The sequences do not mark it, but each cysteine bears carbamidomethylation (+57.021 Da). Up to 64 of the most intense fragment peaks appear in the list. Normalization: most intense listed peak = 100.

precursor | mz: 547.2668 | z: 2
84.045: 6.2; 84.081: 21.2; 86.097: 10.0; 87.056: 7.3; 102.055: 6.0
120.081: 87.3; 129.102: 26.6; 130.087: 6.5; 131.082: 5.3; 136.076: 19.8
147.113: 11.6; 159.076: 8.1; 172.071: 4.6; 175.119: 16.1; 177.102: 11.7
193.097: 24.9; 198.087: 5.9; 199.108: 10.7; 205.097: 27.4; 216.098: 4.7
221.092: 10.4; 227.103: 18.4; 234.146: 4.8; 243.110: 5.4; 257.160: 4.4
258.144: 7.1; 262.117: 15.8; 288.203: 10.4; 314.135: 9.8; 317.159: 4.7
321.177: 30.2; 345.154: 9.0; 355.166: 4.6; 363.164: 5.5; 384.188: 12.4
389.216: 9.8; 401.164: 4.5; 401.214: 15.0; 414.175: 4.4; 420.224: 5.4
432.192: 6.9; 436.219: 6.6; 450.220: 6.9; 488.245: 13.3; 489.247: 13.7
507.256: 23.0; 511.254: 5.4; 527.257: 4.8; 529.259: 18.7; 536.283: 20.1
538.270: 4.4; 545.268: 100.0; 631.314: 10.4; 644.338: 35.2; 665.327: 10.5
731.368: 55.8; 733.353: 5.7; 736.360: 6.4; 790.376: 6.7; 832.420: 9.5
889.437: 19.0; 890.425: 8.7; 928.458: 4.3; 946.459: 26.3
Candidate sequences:
  FGGTSVGSPER | 99%
Mods: none
Calculated monoisotopic mass: 1092.5200 Da
Error: -0.9 ppm
Matched intensity: 60%
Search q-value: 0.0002
From protein: Aspartokinase (lysC, D8DY90)
Position in protein: 6-16
Protein's organism: Segatella baroniae
Order taken from the database: none
Marked peaks: 84.045: Imm-E-H2O; 102.055: Imm-E; 120.081: Imm-F; 131.082: int(GT-CO); 159.076: int(GT); 175.119: y1; 177.102: a2; 198.087: int(GGT-H2O); 199.108: int(PE-CO); 205.097: b2; 216.098: int(GGT); 227.103: int(PE); 262.117: b3; 314.135: int(SPE); 345.154: b4-H2O; 363.164: b4; 384.188: y3-NH3; 401.214: y3; 432.192: b5-H2O; 436.219: y9-H2O++; 488.245: y4; 527.257: y5-H2O; 545.268: y5; 644.338: y6; 731.368: y7; 790.376: b9; 832.420: y8; 889.437: y9; 928.458: y10-H2O; 946.459: y10

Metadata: Organism(s): Segatella baroniae B14. Recorded for this sample: strain: B14; material: cells; medium: M2-B. Protease for the digest: trypsin. Acquired on Q Exactive HF with HCD.